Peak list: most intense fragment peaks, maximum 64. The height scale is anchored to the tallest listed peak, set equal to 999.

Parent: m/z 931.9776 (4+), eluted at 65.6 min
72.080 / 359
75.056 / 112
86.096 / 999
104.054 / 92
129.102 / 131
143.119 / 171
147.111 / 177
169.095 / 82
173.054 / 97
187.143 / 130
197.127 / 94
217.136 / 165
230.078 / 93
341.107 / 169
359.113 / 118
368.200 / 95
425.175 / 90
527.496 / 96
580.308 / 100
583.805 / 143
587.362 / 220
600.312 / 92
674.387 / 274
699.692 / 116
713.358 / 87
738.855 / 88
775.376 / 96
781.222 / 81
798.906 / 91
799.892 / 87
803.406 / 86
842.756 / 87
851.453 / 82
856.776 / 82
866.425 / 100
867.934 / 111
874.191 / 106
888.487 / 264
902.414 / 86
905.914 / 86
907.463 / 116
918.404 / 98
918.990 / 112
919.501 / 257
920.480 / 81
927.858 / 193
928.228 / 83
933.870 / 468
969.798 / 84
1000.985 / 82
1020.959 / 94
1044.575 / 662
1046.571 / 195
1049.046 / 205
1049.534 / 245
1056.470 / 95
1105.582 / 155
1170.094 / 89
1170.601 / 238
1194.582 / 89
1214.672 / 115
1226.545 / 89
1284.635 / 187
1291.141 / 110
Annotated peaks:
m/z 147.111: y1 +K
m/z 587.362: y5
m/z 674.387: y6 +S
m/z 888.487: y8 +DV
m/z 1044.575: y10 +GV
m/z 1214.672: y12 +GI
m/z 918.990: b17^2
m/z 1049.046: b19^2 +PY
m/z 699.692: b19^3
m/z 1105.582: b20^2 +I
m/z 1170.094: b21^2 +E
m/z 1284.635: b24^2 +GDG
m/z 856.776: b24^3
m/z 129.102: y1-18
m/z 197.127: b2-18
m/z 187.143: a2
m/z 173.054: internal-GD
m/z 230.078: internal-GDG
m/z 72.080: immonium V
m/z 86.096: immonium L/I
m/z 104.054: immonium M
m/z 1170.601: b21^2 iso1
Top candidate: ITVNADHSLNVPDHPIIPYIEGDGIGVDVSPVMIK (very likely)
Chemical formula: C167H266N42O52S
Calculated mass: 3723.9182 Da
Precursor mass error: -9.9 ppm
Matched intensity: 49%
Protein match: Isocitrate dehydrogenase [NADP] (icd, Q88FS2)
Residues: 15-49
Neutral mass: 3723.881 Da

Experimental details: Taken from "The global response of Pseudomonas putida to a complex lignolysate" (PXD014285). The sample derives from Pseudomonas putida KT2440. Sample details: strain: KT2440; material: cell pellet; time: 10 hours. The protein sample was treated with trypsin for digestion. The mass spectrometer used for acquisition was 6550 iFunnel Q-TOF LC/MS.